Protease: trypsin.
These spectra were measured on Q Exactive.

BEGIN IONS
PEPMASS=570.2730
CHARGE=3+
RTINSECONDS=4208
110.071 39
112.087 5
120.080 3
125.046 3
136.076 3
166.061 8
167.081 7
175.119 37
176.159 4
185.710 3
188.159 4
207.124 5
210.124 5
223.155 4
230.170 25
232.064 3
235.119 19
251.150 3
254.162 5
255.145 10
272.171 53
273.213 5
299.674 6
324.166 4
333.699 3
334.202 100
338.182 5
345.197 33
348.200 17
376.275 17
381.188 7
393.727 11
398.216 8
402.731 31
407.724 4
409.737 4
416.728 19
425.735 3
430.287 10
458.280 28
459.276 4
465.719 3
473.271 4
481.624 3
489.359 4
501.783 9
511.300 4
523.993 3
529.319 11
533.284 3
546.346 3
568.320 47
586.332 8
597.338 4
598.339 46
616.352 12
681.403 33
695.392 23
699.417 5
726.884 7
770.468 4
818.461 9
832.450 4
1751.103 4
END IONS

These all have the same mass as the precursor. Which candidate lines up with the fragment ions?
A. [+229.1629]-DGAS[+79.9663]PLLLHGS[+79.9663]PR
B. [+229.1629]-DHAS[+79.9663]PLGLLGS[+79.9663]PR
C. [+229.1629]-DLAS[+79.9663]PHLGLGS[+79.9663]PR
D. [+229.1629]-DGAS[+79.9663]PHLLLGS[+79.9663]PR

Choice C, [+229.1629]-DLAS[+79.9663]PHLGLGS[+79.9663]PR.

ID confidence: 0.99
Peaks accounted for: {"175.119": "y1", "272.171": "y2", "345.197": "b1", "458.280": "b2", "529.319": "b3", "465.719": "b6 2+", "254.162": "y2-H2O", "255.145": "y2-NH3", "398.216": "y4-H3PO4", "568.320": "y6-H3PO4", "681.403": "y7-H3PO4", "381.188": "y7-H2O 2+", "818.461": "y8-H3PO4", "409.737": "y8-H3PO4 2+", "598.339": "b4-H3PO4", "695.392": "b5-H3PO4", "832.450": "b6-H3PO4", "416.728": "b6-H3PO4 2+", "473.271": "b7-H3PO4 2+", "501.783": "b8-H3PO4 2+", "430.287": "a2", "207.124": "int(PH-CO)", "223.155": "int(HL-CO)", "235.119": "int(PH)", "251.150": "int(HL)", "348.200": "int(PHL)", "110.071": "H immonium", "112.087": "R-NH3 immonium", "230.170": "tag ion"}